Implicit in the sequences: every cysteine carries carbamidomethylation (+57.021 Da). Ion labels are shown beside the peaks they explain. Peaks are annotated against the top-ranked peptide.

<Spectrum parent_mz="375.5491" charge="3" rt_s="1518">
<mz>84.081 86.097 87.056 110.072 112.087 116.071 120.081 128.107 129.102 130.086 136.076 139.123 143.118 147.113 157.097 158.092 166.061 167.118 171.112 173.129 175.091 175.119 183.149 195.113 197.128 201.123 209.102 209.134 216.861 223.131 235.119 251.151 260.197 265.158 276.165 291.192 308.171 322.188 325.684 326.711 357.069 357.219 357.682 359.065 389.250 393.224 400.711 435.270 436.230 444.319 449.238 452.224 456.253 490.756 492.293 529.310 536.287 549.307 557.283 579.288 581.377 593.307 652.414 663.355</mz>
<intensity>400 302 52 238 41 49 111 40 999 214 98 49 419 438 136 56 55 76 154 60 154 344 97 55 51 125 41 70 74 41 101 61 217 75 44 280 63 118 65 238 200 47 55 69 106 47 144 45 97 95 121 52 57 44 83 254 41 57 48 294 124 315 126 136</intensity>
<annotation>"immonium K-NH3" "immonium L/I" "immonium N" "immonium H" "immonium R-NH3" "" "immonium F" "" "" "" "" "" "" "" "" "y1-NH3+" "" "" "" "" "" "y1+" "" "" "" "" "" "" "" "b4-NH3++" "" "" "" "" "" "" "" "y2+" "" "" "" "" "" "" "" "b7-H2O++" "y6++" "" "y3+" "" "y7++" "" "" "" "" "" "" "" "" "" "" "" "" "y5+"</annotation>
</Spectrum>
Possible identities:
- KVPHNINFR - 99%
Chemical formula: C51H81N17O12
Mass error: +0.4 ppm
Intensity explained: 25%
Taxon: Mus musculus
Measured neutral mass: 1123.625 Da
Looks chimeric with: VAHLALK, charge 2, m/z 376.24; its peaks: 147.113 -> y1+; 171.112 -> b2+; 260.197 -> y2+; 308.171 -> b3+; 444.319 -> y4+; 492.293 -> b5+; 581.377 -> y5+; 652.414 -> y6+

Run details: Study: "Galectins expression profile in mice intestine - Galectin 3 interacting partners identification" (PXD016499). This one is from Mus musculus. Recorded for this sample: strain: C57BL/6; material: jejunum enterocytes. The protease here was trypsin. MS/MS fragmentation: HCD.